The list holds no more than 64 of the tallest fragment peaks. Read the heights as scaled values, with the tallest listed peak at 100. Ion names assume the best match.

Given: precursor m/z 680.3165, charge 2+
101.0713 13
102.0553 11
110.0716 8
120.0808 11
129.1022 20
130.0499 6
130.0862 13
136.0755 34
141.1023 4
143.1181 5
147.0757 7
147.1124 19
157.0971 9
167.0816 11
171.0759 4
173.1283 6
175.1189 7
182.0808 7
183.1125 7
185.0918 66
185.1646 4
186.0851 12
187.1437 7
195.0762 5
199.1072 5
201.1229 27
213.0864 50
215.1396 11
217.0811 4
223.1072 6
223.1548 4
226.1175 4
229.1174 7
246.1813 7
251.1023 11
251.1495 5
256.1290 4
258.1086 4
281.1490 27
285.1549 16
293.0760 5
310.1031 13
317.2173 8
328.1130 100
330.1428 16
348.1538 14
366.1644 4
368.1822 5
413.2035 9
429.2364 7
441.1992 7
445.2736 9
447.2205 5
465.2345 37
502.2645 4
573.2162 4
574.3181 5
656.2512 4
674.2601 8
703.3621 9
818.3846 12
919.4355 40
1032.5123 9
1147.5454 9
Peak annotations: 328.11 b3 | 185.09 a2 | 213.09 b2 | 919.44 y8 | 201.12 internal-DI-CO | 129.10 y1-H2O | 147.11 y1 | 101.07 Imm-Q | 130.09 y1-NH3 | 310.10 b3-H2O | 818.38 y7 | 102.06 Imm-E | 215.14 internal-IT | 1032.51 y9 | 703.36 y6 | 1147.55 y10 | 445.27 y4 | 413.20 a4 | 317.22 y3 | 441.20 b4 | 229.12 internal-DI | 246.18 y2 | 187.14 internal-IT-CO | 574.32 y5 | 195.08 b2-H2O | 217.08 internal-TD | 258.11 internal-EQ
Likeliest peptide: DPDITDEEQAVK - almost certain
Formula: C56H90N14O25
Error: -1.3 ppm
Cleavages seen: 10 of 11
Species: Danio rerio
Measured neutral mass: 1358.618 Da
Order taken from the database: D1-P2

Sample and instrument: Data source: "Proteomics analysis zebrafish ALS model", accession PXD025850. The sample originates from Danio rerio. Sample details: material: whole larvae; time: 6 days post fertilization. Proteolytic enzyme: trypsin. Analysis was carried out on Q Exactive.